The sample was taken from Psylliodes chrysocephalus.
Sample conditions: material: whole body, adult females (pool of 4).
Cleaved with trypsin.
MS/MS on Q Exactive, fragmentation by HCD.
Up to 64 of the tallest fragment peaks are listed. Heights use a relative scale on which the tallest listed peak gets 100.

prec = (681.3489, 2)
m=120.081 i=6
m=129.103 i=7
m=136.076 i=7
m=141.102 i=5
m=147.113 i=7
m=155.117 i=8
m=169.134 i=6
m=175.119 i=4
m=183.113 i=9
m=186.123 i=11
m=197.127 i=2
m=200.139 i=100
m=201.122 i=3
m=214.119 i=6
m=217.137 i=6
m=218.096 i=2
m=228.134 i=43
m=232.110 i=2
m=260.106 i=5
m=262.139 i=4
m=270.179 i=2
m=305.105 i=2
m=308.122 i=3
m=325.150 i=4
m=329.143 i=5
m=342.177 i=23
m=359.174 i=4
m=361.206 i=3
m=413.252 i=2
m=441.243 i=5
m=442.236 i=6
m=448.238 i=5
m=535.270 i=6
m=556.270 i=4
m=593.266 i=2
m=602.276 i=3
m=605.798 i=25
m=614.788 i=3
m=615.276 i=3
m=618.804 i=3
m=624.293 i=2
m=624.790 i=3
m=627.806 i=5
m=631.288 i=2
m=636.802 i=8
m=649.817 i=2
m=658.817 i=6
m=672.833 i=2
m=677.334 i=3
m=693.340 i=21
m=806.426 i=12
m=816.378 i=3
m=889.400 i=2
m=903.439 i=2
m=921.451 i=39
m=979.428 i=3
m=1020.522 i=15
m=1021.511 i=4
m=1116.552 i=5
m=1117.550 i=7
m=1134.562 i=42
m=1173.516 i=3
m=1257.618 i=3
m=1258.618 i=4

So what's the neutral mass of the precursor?
The value is 1360.683 Da, the product of (m/z − 1.00728) and 2.

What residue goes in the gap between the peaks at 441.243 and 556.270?
With a residue mass of 115.027, aspartate (D) matches the gap of 115.027.

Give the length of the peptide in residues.
13 residues.

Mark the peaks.
147.113: y1 +K | 262.139: y2 +D | 361.206: y3 +V | 448.238: y4 +S | 535.270: y5 +S | 693.340: y7 +SA | 806.426: y8 +I | 921.451: y9 +D | 1020.522: y10 +V | 1134.562: y11 +N | 228.134: b2 +NI | 342.177: b3 +N | 441.243: b4 +V | 556.270: b5 +D | 129.103: y1-H2O | 903.439: y9-H2O | 1116.552: y11-H2O | 1117.550: y11-NH3 | 325.150: b3-NH3 | 200.139: a2 | 413.252: a4 | 672.833: parent-NH3++ | 183.113: int IS-H2O | 186.123: int NV-CO | 201.122: int IS | 214.119: int NV | 329.143: int NVD

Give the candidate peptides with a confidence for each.
NINVDISASSVDK - 99%

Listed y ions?
y1, y2, y3, y4, y5, y7, y8, y9, y10 and y11.

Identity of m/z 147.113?
Assignment for m/z 147.113: y1, i.e. the last residue (K), charge 1+.

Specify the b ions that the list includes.
b2, b3, b4 and b5.

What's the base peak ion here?
The peak at m/z 200.139 is the ion a2, which here means the first 2 residues (NI), charge 1+, minus CO.